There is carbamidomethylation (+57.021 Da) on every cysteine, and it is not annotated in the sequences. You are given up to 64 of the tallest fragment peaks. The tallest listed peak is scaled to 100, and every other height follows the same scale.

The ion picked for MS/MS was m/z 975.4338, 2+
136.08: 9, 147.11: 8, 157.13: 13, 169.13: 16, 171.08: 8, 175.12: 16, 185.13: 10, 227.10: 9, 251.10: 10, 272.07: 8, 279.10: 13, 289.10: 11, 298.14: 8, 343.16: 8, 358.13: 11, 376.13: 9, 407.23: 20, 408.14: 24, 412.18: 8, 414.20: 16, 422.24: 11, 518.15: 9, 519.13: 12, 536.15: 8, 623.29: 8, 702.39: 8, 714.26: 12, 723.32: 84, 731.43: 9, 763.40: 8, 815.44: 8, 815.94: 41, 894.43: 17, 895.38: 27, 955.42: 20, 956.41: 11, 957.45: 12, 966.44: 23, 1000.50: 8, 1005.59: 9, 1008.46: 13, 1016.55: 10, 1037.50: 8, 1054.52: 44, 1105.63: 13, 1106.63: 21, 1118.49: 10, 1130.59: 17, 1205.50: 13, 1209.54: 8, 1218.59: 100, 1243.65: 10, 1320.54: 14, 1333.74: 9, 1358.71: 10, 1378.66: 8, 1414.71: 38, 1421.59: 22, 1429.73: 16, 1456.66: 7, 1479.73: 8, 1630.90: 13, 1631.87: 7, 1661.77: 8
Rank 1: QCSCPVPLIGDPAYGCR [very strong, 99%]
PTMs: only the fixed ones
Elemental formula: C81H128N24O26S3
Theoretical neutral mass: 1948.8594 Da
Precursor mass error: -3.2 ppm
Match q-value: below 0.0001
Residues whose order the peaks leave open: Q1-C2, P5-V6, P7-L8, G10-D11, P12-C16
Matched peaks: 136.08 (imm. Y), 175.12 (y1), 272.07 (b2-NH3), 289.10 (b2), 376.13 (b3), 518.15 (b4-H2O), 519.13 (b4-NH3), 536.15 (b4), 714.26 (b6-H2O), 723.32 (y6), 895.38 (y8), 966.44 (precursor-H2O^2+), 1008.46 (y9), 1209.54 (b11-H2O), 1218.59 (y11), 1414.71 (y13), 1661.77 (y15)

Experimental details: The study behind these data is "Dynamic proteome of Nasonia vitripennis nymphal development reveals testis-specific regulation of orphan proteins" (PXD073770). Species: Nasonia vitripennis. Proteolytic enzyme: trypsin. Spectrometer: Q Exactive HF.